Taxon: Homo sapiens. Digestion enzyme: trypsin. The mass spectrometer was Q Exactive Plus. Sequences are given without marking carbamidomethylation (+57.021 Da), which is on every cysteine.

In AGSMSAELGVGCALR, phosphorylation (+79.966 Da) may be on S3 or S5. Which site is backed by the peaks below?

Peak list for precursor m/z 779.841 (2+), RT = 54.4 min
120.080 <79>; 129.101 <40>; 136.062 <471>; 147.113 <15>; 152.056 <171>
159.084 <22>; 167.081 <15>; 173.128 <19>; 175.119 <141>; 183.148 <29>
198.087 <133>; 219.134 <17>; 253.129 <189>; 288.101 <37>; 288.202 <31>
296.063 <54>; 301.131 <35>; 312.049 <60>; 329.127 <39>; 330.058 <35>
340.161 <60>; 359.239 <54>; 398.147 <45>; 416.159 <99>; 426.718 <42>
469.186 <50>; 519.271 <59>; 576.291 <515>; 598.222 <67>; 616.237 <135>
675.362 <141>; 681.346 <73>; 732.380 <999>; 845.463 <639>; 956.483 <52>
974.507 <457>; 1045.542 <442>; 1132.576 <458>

With the modification on S3 there is a fit to b3 at 296.063 and y11 at 1132.576; with it on S5 there is not. The modified residue is S3: AGS(ph)MSAELGVGCALR.

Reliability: 99%
Annotated peaks:
- 732.380: y7
- 845.463: y8
- 576.291: y5
- 1132.576: y11
- 974.507: y9
- 1045.542: y10
- 175.119: y1
- 675.362: y6
- 616.237: b7-H3PO4
- 198.087: b3-H3PO4
- 416.159: b5-H3PO4
- 519.271: y4
- 296.063: b3
- 359.239: y3
- 329.127: b4-H3PO4
- 288.202: y2